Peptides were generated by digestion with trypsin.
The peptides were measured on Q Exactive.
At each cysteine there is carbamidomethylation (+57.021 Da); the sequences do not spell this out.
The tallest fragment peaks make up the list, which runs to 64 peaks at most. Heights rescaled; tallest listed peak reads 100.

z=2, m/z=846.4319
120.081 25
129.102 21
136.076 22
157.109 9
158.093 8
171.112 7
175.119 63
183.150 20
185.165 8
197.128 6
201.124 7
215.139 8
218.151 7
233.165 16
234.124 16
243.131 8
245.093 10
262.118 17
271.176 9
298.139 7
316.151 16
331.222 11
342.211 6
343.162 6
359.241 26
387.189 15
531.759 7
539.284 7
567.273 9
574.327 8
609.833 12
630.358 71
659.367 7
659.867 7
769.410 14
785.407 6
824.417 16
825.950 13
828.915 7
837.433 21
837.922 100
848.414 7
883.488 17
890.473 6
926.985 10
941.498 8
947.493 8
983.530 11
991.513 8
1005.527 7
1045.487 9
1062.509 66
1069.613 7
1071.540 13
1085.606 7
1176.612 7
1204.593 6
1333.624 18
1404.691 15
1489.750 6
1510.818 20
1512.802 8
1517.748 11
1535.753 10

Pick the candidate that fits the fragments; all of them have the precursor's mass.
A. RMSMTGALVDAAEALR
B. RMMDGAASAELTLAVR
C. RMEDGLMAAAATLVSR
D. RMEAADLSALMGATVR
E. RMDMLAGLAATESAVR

Select A (RMSMTGALVDAAEALR). Count of matched b and y ions: 13 for A, 4 for B, 4 for C, 4 for D and 4 for E.

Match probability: 0.99
Assignments: y1-H2O 157.109 | y1-NH3 158.093 | y1 175.119 | y2-NH3 271.176 | y3-NH3 342.211 | AAEA internal 343.162 | y3 359.241 | b10^2+ 531.759 | b11^2+ 567.273 | y6 630.358 | precursor-H2O^2+ 837.433 | precursor-NH3^2+ 837.922 | b8 848.414 | b9 947.493 | b10-NH3 1045.487 | b10 1062.509 | y11 1085.606 | b12 1204.593 | b13 1333.624 | a15 1489.750 | b15 1517.748 | y15 1535.753